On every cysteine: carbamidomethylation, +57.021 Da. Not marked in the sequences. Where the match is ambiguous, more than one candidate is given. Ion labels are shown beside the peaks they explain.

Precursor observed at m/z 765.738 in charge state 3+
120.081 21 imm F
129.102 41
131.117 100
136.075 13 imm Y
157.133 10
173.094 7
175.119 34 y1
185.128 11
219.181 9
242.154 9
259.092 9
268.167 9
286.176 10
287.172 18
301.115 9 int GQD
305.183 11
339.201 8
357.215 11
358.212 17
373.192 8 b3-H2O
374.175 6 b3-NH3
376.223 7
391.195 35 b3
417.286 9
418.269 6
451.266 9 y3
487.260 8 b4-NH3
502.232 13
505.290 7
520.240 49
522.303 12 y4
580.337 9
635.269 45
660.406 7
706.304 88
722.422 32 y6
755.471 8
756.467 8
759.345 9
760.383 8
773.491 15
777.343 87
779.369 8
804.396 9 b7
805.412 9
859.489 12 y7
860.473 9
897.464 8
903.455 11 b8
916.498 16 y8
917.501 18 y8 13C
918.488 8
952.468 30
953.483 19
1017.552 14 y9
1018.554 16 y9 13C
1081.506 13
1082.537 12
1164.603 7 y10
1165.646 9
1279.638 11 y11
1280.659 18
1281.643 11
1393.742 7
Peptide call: KFDLGQDVIDFTGHSLALYR - 0.99
Modified residues: none
Elemental formula: C105H159N27O31
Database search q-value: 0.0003
From protein: Rab GDP dissociation inhibitor beta (Gdi2, Q61598)
Stretches of unproven order: K1-D3, L4-D7, S15-L16, L18-Y19

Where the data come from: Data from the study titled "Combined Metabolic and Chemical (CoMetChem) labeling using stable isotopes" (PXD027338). Source organism: Mus musculus. Experimental condition: strain: RAW 264.7; material: histones from macrophage cell nuclei; extract: acid extraction, chemical acetylation with 13C4,D6-acetic anhydride, tryptic digest; method: nano-LC-MS/MS, Orbitrap, DDA with inclusion list. For digestion, trypsin was used. The technique used to fragment the peptides was HCD.